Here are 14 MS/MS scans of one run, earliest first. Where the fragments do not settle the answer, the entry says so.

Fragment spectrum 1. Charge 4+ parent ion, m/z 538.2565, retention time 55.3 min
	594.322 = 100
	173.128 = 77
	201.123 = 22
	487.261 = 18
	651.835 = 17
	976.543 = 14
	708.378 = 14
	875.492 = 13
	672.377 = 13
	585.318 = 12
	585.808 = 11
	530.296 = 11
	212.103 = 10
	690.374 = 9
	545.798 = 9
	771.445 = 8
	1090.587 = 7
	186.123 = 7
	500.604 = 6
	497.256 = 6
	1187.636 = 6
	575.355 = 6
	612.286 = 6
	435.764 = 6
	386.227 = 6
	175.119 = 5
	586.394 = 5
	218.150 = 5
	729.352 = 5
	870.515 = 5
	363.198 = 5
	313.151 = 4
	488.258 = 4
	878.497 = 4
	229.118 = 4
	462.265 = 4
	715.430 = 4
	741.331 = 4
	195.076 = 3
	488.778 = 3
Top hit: EHATLC[Carbamidomethyl]AQLINSAEN[Deamidated]AHNR
Conf.: tentative, 55%
Next best: anything else (tentative, 45%)
Marked peaks:
175.119	y1
497.256	y4
612.286	y5
741.331	y6

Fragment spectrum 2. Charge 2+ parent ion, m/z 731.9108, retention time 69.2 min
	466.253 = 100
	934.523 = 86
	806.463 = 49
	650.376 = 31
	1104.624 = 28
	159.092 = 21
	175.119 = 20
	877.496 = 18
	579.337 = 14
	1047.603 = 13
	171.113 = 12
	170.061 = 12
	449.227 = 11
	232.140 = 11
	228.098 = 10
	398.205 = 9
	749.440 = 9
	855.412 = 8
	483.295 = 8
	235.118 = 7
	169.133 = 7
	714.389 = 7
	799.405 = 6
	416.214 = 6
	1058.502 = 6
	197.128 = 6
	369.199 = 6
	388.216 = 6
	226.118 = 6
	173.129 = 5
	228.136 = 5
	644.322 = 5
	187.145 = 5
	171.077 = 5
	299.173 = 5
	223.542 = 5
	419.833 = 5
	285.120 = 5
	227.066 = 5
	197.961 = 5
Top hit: LGSTGLGAGVAIPHGR
Conf.: firm, 99%
Next best: none found
Mass error: +1.3 ppm
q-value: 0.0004
Protein match: PTS IIA-like nitrogen-regulatory protein (ptsN, Q1LRP0)
Taxon: Cupriavidus metallidurans
Marked peaks:
171.113	b2
175.119	y1
228.136	internal GLG
232.140	y2
235.118	internal PH
299.173	internal GLGA
369.199	y3
388.216	a5
398.205	b5-18
416.214	b5
449.227	y4-17
466.253	y4
579.337	y5
650.376	y6
749.440	y7
806.463	y8
877.496	y9
934.523	y10
1047.603	y11
1104.624	y12

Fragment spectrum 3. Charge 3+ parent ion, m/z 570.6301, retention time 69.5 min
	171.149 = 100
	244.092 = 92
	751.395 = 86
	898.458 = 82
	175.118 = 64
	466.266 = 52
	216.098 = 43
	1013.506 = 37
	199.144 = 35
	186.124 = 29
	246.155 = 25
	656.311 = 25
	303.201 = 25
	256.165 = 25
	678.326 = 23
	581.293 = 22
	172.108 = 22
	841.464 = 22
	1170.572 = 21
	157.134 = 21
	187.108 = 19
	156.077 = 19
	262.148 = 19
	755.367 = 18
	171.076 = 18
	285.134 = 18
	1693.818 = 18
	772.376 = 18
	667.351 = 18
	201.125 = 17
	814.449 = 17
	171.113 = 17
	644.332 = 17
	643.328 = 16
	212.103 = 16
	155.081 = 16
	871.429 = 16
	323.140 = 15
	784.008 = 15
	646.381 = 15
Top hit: VVGVGGAGGNAVQ[Deamidated]HMISR
Conf.: firm, 98%
Next best: none found
Mass error: +0.3 ppm
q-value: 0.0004
Protein match: Cell division protein FtsZ (ftsZ, Q1LIN1)
Taxon: Cupriavidus metallidurans
Marked peaks:
171.149	a2
175.118	y1
199.144	b2
256.165	b3
262.148	y2
643.328	y5
678.326	y14(2+)
772.376	y6
871.429	y7
1170.572	y11

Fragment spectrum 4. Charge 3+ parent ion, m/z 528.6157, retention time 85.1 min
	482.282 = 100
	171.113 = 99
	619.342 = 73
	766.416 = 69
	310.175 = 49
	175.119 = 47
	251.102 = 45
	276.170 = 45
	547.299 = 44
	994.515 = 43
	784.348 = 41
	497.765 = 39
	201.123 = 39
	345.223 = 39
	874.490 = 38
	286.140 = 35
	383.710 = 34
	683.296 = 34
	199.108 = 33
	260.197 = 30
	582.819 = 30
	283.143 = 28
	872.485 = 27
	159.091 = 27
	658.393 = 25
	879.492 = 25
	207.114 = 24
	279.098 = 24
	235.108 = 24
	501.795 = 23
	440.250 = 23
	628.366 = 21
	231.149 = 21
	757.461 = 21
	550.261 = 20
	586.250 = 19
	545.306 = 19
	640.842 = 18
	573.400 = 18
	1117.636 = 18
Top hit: [Carbamidomethyl]-VFYDKDADLSLIK
Conf.: tentative, 40%
Next best: anything else (tentative, 60%)
Marked peaks:
260.197	y2
276.170	a2
501.795	y9(2+)
573.400	y5
640.842	y11(2+)
874.490	y8

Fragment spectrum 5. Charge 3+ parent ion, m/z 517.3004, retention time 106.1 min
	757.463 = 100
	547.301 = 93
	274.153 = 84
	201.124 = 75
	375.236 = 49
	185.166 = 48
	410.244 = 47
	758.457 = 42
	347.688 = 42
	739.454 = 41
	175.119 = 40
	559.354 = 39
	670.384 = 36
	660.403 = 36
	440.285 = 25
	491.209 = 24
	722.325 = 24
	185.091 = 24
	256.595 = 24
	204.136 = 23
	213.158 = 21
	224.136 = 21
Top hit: QVS[Dehydrated]LHFVPTAILSR
Conf.: fair, 80%
Next best: anything else (speculative, 20%)
Marked peaks:
175.119	y1
201.124	internal LS
274.153	b5(2+)
347.688	b6(2+)
375.236	y3
410.244	b4
547.301	b5
559.354	y5
660.403	y6
739.454	y7-18
757.463	y7

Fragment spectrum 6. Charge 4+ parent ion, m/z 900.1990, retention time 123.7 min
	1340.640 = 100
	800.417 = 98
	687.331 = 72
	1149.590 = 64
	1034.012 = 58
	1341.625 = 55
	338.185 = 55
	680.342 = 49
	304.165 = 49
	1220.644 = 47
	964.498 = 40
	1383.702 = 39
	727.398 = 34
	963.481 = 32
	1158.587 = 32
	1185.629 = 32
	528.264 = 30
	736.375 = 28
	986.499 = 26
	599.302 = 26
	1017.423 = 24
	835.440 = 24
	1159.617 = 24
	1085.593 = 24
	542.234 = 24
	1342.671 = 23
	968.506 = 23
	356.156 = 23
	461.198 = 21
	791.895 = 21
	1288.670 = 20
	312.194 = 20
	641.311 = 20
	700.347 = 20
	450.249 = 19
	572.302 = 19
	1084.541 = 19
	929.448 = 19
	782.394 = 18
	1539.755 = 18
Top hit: KADGSLDLVSTSNAATPLTTDAKPLLTC[Carbamidomethyl]DVWEHA
Conf.: good, 90%
Next best: none found
Mass error: +0.0 ppm
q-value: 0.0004
Protein match: Superoxide dismutase (sodB, Q1LR01)
Taxon: Cupriavidus metallidurans
Marked peaks:
312.194	internal TPL
356.156	y3
450.249	b9(2+)
528.264	internal PLTTD
542.234	y4
572.302	b6
599.302	internal PLTTDA
641.311	y5
680.342	b14(2+)
687.331	b7
782.394	b8-18
800.417	b8
963.481	b20-18(2+)
968.506	b10-18
986.499	b10
1017.423	y8
1034.012	y18(2+)
1084.541	y19(2+)
1340.640	y11
1341.625	y25-17(2+)
1342.671	b14-17
1539.755	y13

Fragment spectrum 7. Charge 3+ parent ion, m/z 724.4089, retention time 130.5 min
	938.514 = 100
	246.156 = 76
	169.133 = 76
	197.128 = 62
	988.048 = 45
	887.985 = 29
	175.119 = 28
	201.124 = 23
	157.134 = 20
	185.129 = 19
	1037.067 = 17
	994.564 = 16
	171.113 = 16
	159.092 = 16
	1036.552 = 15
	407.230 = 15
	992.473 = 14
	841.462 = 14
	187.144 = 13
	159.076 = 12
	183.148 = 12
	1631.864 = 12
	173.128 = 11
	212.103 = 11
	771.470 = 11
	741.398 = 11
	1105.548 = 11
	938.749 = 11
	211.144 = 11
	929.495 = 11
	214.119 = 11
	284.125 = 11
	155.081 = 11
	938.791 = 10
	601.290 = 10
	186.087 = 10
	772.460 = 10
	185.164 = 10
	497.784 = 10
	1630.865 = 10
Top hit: VPVTGAVIVTTPQDIALLDAR, carrying a sodium ion in place of a proton (+21.982 Da) at an undetermined site
Conf.: tentative, 40%
Next best: anything else (tentative, 60%)
Marked peaks:
157.134	internal IA-28
159.076	internal TG
169.133	a2
171.113	internal AV
173.128	internal VT-28
175.119	y1
185.129	internal IA
197.128	b2
201.124	internal VT
246.156	y2
771.470	y7
887.985	y17(2+)
929.495	y18-18(2+)
938.514	y18(2+)
988.048	y19(2+)
1036.552	y9

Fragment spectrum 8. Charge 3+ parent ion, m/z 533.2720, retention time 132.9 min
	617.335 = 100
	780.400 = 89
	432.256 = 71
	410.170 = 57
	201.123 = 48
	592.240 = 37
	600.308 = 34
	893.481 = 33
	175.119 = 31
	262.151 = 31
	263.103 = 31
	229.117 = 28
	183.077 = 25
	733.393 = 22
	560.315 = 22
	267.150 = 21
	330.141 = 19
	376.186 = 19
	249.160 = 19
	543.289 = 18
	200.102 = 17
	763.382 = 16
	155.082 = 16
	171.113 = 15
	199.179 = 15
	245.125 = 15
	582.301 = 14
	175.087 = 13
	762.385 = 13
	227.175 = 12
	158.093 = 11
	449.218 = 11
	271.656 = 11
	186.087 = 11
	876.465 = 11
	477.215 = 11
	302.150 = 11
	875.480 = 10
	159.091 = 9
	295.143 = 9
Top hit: [Glu->pyro-Glu]-EAFFDILYGQGISR
Conf.: fair, 75%
Next best: anything else (speculative, 25%)
Marked peaks:
155.082	a2
158.093	y1-17
171.113	internal GI
175.119	y1
183.077	b2
186.087	internal GQ
199.179	internal IL-28
201.123	internal IS
227.175	internal IL
229.117	internal DI
245.125	y2-17
262.151	y2
263.103	internal FD
267.150	internal FF-28
271.656	y5-18(2+)
295.143	internal FF
302.150	a3
330.141	b3
376.186	internal FDI
410.170	internal FFD
432.256	y4
449.218	a4
477.215	b4
543.289	y5-17
560.315	y5
592.240	b5
600.308	y6-17
617.335	y6
762.385	y7-18
763.382	y7-17
780.400	y7
875.480	y8-18
876.465	y8-17
893.481	y8

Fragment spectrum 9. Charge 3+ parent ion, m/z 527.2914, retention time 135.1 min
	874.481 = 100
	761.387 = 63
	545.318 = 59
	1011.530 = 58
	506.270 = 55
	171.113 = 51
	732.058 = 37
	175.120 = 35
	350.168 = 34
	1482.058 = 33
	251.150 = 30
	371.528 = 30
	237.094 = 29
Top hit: GIDGLLHITDLAWR
Conf.: good, 90%
Next best: none found
Mass error: +0.3 ppm
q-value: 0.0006
Protein match: 30S ribosomal protein S1 (rpsA, Q1LQG8)
Taxon: Cupriavidus metallidurans
Marked peaks:
171.113	b2
175.120	y1
251.150	internal LH
506.270	y8(2+)
545.318	y4
761.387	y6
874.481	y7
1011.530	y8

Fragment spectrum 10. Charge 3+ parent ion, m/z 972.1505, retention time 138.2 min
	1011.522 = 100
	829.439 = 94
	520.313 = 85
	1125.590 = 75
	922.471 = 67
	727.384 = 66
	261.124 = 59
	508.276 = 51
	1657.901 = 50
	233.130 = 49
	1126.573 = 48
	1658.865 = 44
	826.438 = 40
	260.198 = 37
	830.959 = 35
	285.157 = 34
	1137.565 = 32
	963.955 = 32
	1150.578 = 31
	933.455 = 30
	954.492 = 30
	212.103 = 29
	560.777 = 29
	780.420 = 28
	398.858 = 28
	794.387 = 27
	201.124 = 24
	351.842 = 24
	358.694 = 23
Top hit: KSPYFFNAGLFNQGAM[Oxidation]LGQVAQFYAK as its M+1 isotope
Conf.: tentative, 50%
Next best: anything else (tentative, 50%)
Marked peaks:
201.124	y2-17
285.157	internal GQV
727.384	y6
826.438	y7
954.492	y8
1011.522	y9
1125.590	b10
1137.565	y21-17(2+)

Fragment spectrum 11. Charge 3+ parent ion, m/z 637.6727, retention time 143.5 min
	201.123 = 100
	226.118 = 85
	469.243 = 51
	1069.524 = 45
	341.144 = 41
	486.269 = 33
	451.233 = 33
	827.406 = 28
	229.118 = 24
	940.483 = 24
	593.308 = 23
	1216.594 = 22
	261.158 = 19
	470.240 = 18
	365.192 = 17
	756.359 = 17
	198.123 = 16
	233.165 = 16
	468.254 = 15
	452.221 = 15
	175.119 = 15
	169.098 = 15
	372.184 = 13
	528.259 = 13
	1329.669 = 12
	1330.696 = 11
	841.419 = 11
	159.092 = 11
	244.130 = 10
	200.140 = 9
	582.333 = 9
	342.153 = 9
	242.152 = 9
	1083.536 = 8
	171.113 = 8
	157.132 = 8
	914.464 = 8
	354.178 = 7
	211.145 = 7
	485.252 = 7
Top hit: DLAGVHYALEFLIPQ[Ammonia-loss]NK
Conf.: speculative, 15%
Next best: DLAGVHYALEFLIPQN[Ammonia-loss]K (speculative, 15%); anything else (fair, 70%)
The site of the modification is ambiguous.
Marked peaks (top candidate):
201.123	a2
211.145	internal IP
229.118	b2
242.152	internal LAG
244.130	y2-17
261.158	y2
354.178	y3-18
365.192	internal AGVH
372.184	y3
451.233	y4-18
452.221	y4-17
469.243	y4
485.252	internal HYAL
486.269	y8(2+)
582.333	y5
593.308	b6
756.359	b7
827.406	b8
940.483	b9
1069.524	b10
1216.594	b11
1329.669	b12

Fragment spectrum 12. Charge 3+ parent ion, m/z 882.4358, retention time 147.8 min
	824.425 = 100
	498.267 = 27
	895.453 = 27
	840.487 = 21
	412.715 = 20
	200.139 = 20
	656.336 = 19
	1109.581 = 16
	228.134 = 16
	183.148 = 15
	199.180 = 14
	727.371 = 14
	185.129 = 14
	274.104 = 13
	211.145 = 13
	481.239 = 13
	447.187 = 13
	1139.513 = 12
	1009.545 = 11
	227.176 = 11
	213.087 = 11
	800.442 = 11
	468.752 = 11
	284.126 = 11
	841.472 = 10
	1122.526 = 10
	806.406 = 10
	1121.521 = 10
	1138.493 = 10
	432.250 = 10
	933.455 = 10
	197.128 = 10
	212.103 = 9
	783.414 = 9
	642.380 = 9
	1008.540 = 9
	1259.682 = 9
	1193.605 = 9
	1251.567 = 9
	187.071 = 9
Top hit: ESGLPGYEVN[Deamidated]SWFGLLAPAGTPPER
Conf.: fair, 80%
Next best: ESGLPGYEVNSWFGLLAPAGTPPER as its M+1 isotope (speculative, 10%)
Either deamidation, or the instrument picked a heavier isotope.
Protein match: Extra-cytoplasmic solute receptor protein (bug, Q1LEF5)
Taxon: Cupriavidus metallidurans
Marked peaks (top candidate):
183.148	internal LP-28
185.129	internal LA
199.180	internal LL-28
211.145	internal LP
227.176	internal LL
274.104	b3
412.715	y8(2+)
447.187	internal PGYE
481.239	y4-17
498.267	y4
656.336	y6
727.371	y7
806.406	y8-18
824.425	y8
895.453	y9
1008.540	y10
1009.545	y10 isotope

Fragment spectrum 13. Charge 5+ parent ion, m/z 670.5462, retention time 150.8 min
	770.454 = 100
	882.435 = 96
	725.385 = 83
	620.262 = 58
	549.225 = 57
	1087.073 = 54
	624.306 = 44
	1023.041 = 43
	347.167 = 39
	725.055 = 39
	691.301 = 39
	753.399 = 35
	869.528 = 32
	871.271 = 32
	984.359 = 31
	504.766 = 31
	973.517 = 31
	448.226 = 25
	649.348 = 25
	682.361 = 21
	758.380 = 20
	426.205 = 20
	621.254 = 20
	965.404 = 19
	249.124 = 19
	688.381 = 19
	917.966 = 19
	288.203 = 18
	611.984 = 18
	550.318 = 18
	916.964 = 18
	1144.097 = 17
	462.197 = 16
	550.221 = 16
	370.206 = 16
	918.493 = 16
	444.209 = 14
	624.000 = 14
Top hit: LRDELMHLIDVERPDIVQIVSWAASN[Deamidated]GDR
Conf.: good, 90%
Next best: none found
Mass error: +0.4 ppm
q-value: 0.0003
Protein match: Transcription elongation factor GreB (greB, Q1LQ31)
Taxon: Cupriavidus metallidurans
Marked peaks:
249.124	b4-17(2+)
347.167	y3
448.226	b7(2+)
462.197	y4
504.766	b8(2+)
549.225	y5
620.262	y6
649.348	b16(3+)
682.361	b17(3+)
691.301	y7
725.055	b18(3+)
725.385	b18(3+) isotope
758.380	b6
916.964	b15(2+)
973.517	b16(2+)
1023.041	b17(2+)
1087.073	b18(2+)

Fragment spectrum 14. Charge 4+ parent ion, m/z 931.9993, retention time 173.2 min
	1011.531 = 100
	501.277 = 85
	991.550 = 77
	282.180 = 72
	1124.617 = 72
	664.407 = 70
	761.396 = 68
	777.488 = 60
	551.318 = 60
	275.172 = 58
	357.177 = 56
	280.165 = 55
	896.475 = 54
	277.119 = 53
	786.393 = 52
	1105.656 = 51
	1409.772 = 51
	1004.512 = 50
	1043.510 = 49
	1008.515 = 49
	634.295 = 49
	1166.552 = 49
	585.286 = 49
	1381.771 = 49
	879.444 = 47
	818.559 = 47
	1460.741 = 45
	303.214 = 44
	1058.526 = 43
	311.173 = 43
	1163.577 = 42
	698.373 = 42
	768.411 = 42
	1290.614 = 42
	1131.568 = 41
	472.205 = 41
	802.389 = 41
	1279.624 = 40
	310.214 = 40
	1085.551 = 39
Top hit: ISPNNKIPAIVDTDGPDGQPISLFESGAILLYLAGK as its M+1 isotope
Conf.: speculative, 20%
Next best: ISPNN[Deamidated]KIPAIVDTDGPDGQPISLFESGAILLYLAGK (speculative, 15%); ISPN[Deamidated]NKIPAIVDTDGPDGQPISLFESGAILLYLAGK (speculative, 15%); ISPNNKIPAIVDTDGPDGQ[Deamidated]PISLFESGAILLYLAGK (speculative, 5%); anything else (tentative, 45%)
Either deamidation, or the instrument picked a heavier isotope.
Marked peaks (top candidate):
275.172	y3
280.165	b3-18
282.180	internal IPA
551.318	y5
664.407	y6
768.411	b15(2+)
777.488	y7
1105.656	y11
1163.577	b23-17(2+)
1381.771	y13

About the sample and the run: The sample under study is from Cupriavidus metallidurans CH34. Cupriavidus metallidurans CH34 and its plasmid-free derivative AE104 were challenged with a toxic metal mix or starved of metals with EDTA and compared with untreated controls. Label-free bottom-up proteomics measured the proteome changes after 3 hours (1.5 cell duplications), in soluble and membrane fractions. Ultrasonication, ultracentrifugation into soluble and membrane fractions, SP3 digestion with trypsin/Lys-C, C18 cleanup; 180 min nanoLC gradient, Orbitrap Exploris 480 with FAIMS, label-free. Sample conditions: medium: Tris-buffered mineral salt medium with sodium gluconate. Cleavage enzyme: trypsin. MS instrument: Orbitrap Exploris 480 | fragmentation: HCD.